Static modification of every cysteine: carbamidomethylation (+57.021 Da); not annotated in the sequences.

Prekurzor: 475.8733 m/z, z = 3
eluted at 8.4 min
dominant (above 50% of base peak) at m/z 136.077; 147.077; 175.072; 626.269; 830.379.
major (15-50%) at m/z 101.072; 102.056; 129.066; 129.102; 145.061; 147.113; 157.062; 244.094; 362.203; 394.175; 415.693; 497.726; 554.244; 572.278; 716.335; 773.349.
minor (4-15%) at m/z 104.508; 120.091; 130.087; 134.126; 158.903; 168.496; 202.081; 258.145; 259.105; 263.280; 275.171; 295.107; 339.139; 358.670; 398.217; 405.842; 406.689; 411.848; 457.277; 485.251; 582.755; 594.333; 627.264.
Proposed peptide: SSSGGGYGGGSSSGGHK (0.99)
Modified residues: none | Elemental formula: C55H84N20O25 | Monoisotopic mass: 1424.5916 Da | Explained intensity: 73% | Organism: Homo sapiens | Residues the ladder does not order: G5-Y7, G10-S11, G14-H16
Peak annotations: 147.113 is y1 +K | 398.217 is y4 +GGH | 485.251 is y5 +S | 572.278 is y6 +S | 716.335 is y8 +GS | 358.670 is y8^2 | 773.349 is y9 +G | 830.379 is y10 +G | 415.693 is y10^2 | 554.244 is y13^2 +GGY | 582.755 is y14^2 +G | 626.269 is y15^2 +S | 175.072 is b2 +SS | 129.102 is y1-H2O | 130.087 is y1-NH3 | 406.689 is y10-H2O^2 | 157.062 is b2-H2O | 244.094 is b3-H2O | 147.077 is a2 | 145.061 is int. SG | 202.081 is int. SGG | 259.105 is int. SGGG | 339.139 is int. SGGH | 136.077 is imm. Y

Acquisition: The biological material was derived from Homo sapiens. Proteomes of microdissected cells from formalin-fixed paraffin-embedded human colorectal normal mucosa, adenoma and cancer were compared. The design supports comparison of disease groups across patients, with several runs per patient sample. Recorded for this sample: material: colorectal tissue, microdissected cells (FFPE); clinical group: cancer. Fragmentation technique: HCD.